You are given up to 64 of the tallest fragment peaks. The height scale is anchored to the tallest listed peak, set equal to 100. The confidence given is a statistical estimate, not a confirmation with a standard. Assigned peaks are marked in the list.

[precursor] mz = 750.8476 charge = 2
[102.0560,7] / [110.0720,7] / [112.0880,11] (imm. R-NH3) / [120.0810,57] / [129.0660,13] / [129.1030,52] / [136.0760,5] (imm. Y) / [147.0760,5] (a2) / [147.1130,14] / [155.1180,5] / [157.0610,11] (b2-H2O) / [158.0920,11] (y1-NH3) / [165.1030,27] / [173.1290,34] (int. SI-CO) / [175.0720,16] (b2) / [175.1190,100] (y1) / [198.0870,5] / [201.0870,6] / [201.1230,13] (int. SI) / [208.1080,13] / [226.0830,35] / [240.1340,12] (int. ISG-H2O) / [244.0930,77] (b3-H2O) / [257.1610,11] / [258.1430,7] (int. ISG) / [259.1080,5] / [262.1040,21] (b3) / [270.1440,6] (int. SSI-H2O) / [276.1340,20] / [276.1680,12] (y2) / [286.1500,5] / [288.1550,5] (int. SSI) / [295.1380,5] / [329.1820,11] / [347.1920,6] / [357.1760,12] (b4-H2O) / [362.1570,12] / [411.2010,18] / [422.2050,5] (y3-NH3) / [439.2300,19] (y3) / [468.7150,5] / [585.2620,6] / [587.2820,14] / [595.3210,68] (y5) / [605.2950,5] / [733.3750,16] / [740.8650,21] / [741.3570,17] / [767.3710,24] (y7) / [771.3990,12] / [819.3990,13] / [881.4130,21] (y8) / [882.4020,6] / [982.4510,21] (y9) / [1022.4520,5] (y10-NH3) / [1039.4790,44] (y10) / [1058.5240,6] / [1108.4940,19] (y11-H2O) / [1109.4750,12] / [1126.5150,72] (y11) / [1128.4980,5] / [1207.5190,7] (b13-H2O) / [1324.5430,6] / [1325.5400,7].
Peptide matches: {"SSSISGTNGDGVYTR": 0.99}
Chemical formula: C60H97N19O26; Mass error: -3.0 ppm; Intensity explained: 58%; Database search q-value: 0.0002; Source protein: Glycogen debranching enzyme (NCU00743, Q7SED5); Protein positions: 653-667; Species: Neurospora crassa; Residues whose order the peaks leave open: G9-D10, G11-V12

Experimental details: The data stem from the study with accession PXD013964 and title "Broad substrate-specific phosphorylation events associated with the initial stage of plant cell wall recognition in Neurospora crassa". Sample from Neurospora crassa. The sample: strain: FGSC 2489; genotype: wild type; medium: Vogel's salts, pre-grown on 2% sucrose; treatment: D-galacturonic acid + L-rhamnose; dose: 1 mM each; time: 2 minute. Enzymatic digestion was performed using trypsin. Instrument: Q Exactive.